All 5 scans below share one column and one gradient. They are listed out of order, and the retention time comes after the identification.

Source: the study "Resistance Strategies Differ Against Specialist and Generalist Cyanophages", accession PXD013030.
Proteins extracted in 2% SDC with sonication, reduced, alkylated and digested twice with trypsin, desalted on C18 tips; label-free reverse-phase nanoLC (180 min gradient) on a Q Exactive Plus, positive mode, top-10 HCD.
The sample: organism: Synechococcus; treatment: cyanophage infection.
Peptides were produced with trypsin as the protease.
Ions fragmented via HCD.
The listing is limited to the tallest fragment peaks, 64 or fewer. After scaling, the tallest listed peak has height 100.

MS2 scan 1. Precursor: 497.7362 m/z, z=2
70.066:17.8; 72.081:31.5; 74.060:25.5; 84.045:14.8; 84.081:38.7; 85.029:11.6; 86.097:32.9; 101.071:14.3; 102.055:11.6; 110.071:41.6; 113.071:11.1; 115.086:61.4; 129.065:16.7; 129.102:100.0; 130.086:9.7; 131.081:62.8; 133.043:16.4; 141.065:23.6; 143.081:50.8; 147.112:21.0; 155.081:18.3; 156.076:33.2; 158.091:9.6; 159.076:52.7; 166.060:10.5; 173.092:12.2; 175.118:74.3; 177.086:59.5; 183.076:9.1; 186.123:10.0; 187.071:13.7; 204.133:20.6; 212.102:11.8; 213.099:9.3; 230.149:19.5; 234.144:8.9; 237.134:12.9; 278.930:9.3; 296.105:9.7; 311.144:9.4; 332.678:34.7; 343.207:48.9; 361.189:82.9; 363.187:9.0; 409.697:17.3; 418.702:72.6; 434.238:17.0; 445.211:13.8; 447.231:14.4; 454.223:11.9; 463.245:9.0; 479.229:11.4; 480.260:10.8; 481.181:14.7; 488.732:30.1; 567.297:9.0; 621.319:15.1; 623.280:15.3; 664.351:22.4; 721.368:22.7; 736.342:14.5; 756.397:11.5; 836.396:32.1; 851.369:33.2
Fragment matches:
175.118 y1 +R
343.207 y3 +PA
480.260 y4 +H
567.297 y5 +S
664.351 y6 +P
332.678 y6++
721.368 y7 +G
361.189 y7++
836.396 y8 +N(deam)
418.702 y8++
454.223 y9++ +A
159.076 b2 +SA
158.091 y1-NH3
409.697 y8-H2O++
445.211 y9-H2O++
141.065 b2-H2O
131.081 a2
488.732 precursor-H2O++
155.081 int(GP)
187.071 int(AN(deam))
70.066 P immonium
110.071 H immonium
Best hit: SAN(deam)GPSHPAR
Confidence: 0.99
Could also be: none found
RT: 45.5 min

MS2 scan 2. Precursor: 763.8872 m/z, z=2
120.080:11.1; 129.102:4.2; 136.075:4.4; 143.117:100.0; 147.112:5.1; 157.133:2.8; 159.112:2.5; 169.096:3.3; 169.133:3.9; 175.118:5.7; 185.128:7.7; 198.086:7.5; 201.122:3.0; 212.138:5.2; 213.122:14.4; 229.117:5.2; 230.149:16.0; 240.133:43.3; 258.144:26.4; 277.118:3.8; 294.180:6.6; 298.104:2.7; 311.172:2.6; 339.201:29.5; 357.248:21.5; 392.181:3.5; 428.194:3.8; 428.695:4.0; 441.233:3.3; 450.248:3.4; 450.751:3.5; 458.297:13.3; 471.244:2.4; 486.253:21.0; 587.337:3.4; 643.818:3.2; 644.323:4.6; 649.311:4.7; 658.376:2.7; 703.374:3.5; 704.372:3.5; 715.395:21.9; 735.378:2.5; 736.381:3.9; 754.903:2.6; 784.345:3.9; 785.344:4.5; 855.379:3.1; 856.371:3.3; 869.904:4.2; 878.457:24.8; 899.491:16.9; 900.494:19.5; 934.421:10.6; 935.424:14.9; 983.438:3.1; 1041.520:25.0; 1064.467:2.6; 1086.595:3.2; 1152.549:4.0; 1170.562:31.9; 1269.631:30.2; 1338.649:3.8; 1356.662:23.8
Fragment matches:
147.112 y1 +K
357.248 y3 +PL
458.297 y4 +T
587.337 y5 +E
658.376 y6 +A
715.395 y7 +G
878.457 y8 +Y
1041.520 y9 +Y
1170.562 y10 +E
1269.631 y11 +V
1356.662 y12 +S
258.144 b2 +(cam)-IS
486.253 b4 +VE
649.311 b5 +Y
129.102 y1-H2O
1152.549 y10-H2O
1338.649 y12-H2O
240.133 b2-H2O
339.201 b3-H2O
143.117 a1
230.149 a2
201.122 int(VE-CO)
229.117 int(VE)
392.181 int(VEY)
441.233 int(ETPL)
136.075 Y immonium
Best hit: (cam)-ISVEYYGAETPLK
Confidence: 0.85
Could also be: none found
RT: 151.3 min

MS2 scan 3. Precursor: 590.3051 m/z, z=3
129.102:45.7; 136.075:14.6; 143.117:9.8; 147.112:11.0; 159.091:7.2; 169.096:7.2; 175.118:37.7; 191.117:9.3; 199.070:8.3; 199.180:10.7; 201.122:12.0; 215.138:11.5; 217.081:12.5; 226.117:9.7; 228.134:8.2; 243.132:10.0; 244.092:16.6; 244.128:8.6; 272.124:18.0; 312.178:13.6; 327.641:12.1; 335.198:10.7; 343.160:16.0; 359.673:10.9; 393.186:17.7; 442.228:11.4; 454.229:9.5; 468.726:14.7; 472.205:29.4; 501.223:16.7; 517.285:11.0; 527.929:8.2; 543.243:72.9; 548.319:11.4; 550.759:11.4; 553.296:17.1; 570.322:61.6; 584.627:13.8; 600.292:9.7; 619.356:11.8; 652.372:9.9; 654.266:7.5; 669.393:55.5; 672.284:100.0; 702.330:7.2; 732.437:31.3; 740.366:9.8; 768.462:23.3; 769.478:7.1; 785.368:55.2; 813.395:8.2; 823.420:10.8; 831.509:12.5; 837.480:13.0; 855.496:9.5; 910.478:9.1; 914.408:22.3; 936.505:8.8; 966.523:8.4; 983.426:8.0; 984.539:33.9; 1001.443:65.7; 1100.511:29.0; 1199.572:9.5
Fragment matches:
175.118 y1 +R
312.178 y2 +H
472.205 y3 +C(cam)
543.243 y4 +A
272.124 y4++
672.284 y5 +E
785.368 y6 +L
393.186 y6++
914.408 y7 +E
1001.443 y8 +S
501.223 y8++
1100.511 y9 +V
550.759 y9++
1199.572 y10 +V
600.292 y10++
244.128 b2 +KD
570.322 b5 +LNV
669.393 b6 +V
335.198 b6++
768.462 b7 +V
855.496 b8 +S
984.539 b9 +E
654.266 y5-H2O
327.641 y5-H2O++
983.426 y8-H2O
226.117 b2-H2O
454.229 b4-NH3
553.296 b5-NH3
837.480 b8-H2O
966.523 b9-H2O
584.627 precursor-NH3+++
199.070 int(SE-H2O)
215.138 int(EL-CO)
217.081 int(SE)
228.134 int(LN)
243.132 int(EL)
343.160 int(DLN)
442.228 int(DLNV)
Best hit: KDLNVVVSELEAC(cam)HR
Confidence: 0.99
Could also be: none found
RT: 155.6 min

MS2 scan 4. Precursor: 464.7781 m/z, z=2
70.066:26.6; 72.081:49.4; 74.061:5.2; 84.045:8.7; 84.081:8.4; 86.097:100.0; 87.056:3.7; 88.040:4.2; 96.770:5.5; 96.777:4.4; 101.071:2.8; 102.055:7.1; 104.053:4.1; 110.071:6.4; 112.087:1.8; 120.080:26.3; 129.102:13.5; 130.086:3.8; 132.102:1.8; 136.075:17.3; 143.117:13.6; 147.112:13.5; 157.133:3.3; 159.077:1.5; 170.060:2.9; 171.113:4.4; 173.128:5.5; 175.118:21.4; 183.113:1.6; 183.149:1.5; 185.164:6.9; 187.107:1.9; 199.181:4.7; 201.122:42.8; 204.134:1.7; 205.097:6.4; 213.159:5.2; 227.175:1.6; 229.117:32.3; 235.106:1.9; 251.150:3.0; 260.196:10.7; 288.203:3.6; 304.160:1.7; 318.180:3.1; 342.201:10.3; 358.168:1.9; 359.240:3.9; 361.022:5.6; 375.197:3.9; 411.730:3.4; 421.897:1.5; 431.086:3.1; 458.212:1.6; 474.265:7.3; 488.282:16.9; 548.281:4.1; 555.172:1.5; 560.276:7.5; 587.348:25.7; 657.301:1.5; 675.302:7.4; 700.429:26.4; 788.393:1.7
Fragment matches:
175.118 y1 +R
288.203 y2 +L
359.240 y3 +A
474.265 y4 +N(deam)
587.348 y5 +L
700.429 y6 +L
229.117 b2 +LD
342.201 b3 +L
201.122 a2
199.181 int(LL-CO)
227.175 int(LL)
86.097 L/I immonium
88.040 D immonium
112.087 R-NH3 immonium
Best hit: LDLLN(deam)ALR
Confidence: 0.99
Could also be: none found
RT: 161.2 min

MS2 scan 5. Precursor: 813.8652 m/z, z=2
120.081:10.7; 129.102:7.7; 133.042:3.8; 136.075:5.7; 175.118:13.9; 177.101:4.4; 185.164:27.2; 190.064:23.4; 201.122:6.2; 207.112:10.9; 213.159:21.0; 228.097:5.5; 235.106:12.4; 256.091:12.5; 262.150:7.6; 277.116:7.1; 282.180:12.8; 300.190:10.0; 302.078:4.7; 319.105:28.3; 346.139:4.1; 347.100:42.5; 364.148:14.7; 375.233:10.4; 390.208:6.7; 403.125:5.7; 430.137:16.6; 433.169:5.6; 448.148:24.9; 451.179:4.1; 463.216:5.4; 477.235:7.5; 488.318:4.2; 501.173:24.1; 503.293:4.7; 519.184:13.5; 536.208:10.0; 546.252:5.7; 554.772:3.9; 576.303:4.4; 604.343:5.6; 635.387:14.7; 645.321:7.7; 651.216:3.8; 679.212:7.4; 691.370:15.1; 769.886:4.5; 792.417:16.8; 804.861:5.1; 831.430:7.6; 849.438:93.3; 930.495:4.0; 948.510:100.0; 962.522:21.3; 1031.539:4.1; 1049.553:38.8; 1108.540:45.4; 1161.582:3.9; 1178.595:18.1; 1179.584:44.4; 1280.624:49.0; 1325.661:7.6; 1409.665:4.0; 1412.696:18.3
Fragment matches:
175.118 y1 +R
375.233 y3 +SI
488.318 y4 +L
635.387 y5 +F
948.510 y8 +PTD
1108.540 y9 +C(cam)
554.772 y9++
1179.584 y10 +A
1280.624 y11 +T
1409.665 y12 +E
347.100 b2 +(cam)-C(cam)E
448.148 b3 +T
519.184 b4 +A
679.212 b5 +C(cam)
930.495 y8-H2O
430.137 b3-H2O
501.173 b4-H2O
190.064 a1
319.105 a2
651.216 a5
804.861 precursor-H2O++
201.122 int(LS)
346.139 int(TDF-H2O)
364.148 int(TDF)
463.216 int(DFLS)
477.235 int(TDFL)
120.081 F immonium
133.042 C(cam) immonium
Best hit: (cam)-C(cam)ETAC(cam)PTDFLSIR
Confidence: 0.85
Could also be: none found
RT: 178.3 min